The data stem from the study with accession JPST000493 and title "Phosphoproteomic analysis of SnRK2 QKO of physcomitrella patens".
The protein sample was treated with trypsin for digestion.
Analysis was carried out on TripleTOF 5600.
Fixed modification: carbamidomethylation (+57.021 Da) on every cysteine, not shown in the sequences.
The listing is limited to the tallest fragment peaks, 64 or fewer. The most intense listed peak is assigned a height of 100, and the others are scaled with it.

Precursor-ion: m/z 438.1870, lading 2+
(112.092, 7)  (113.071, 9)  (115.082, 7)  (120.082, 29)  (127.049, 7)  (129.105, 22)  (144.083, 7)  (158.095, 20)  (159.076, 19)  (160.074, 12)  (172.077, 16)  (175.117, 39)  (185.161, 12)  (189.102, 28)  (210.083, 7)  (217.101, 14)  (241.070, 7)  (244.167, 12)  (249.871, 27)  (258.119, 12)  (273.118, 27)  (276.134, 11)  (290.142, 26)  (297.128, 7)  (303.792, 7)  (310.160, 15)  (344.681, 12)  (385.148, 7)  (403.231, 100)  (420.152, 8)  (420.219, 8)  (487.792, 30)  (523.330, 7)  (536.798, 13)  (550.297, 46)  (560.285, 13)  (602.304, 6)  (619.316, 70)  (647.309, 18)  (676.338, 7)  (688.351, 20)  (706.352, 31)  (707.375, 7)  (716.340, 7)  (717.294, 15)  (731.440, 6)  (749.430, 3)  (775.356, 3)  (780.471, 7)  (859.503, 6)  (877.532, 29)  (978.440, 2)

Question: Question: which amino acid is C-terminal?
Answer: It is arginine (R).

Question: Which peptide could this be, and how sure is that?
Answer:
- ASS(ph)FIDR (99%)

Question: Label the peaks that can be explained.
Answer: 120.082 (immonium F), 158.095 (y1-NH3), 159.076 (b2), 175.117 (y1), 273.118 (y2-NH3), 290.142 (y2), 310.160 (y5-H3PO4 2+), 403.231 (y3), 550.297 (y4), 619.316 (y5-H3PO4), 706.352 (y6-H3PO4), 717.294 (y5)

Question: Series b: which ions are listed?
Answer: b2.